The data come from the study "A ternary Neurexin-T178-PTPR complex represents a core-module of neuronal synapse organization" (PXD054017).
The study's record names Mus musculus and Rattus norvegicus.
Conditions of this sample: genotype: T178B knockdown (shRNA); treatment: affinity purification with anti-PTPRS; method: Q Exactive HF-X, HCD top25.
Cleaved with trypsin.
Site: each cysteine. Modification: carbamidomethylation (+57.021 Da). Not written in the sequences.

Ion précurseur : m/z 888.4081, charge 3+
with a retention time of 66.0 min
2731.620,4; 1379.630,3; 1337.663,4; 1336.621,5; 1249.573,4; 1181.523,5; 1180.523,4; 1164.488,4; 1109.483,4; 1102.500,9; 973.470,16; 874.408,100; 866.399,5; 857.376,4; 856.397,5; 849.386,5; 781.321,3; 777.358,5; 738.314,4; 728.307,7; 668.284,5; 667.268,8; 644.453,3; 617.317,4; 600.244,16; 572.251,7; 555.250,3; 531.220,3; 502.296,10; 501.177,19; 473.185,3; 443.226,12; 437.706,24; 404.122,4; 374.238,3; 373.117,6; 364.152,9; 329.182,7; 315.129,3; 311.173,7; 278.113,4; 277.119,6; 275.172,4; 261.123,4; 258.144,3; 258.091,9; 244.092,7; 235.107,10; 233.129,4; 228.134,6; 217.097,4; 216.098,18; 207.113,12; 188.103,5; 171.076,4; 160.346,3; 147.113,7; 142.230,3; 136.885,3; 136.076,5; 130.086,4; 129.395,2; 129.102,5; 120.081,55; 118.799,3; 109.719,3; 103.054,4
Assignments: 147.11: y1 +K, 275.17: y2 +Q, 374.24: y3 +V, 502.30: y4 +Q, 617.32: y5 +D, 777.36: y6 +C, 874.41: y7 +P, 437.71: y7^2, 973.47: y8 +V, 1102.50: y9 +E, 1249.57: y10 +F, 1336.62: y11 +S, 216.10: b2 +NT, 329.18: b3 +L, 443.23: b4 +N, 866.40: b7 +PYY, 1109.48: b9 +NE, 1180.52: b10 +A, 129.10: y1-H2O, 130.09: y1-NH3, 258.14: y2-NH3, 856.40: y7-H2O, 857.38: y7-NH3, 311.17: b3-H2O, 849.39: b7-NH3, 188.10: a2, 207.11: FS-CO internal, 217.10: FS-H2O internal, 228.13: LN internal, 233.13: PY-CO internal, 235.11: FS internal, 244.09: NE internal, 258.09: PC internal, 261.12: PY internal, 277.12: FE internal, 278.11: YN internal, 315.13: NEA internal, 364.15: SFE internal, 373.12: PCD internal, 404.12: CDQ internal, 501.18: PCDQ internal, 600.24: PCDQV internal, 667.27: PYYNE internal, 120.08: imm(F), 136.08: imm(Y), 1181.52: b10 isotope
Proposed peptide: NTLNPYYNEAFSFEVPCDQVQK (prob. 0.99)
PTMs: only the fixed ones | Chemical formula: C119H171N29O39S | Monoisotopic mass: 2662.2010 Da | Share of listed intensity explained: 86% | Bond coverage: 17 of 21 | Residues the ladder does not order: N1-T2, P5-Y7, N8-E9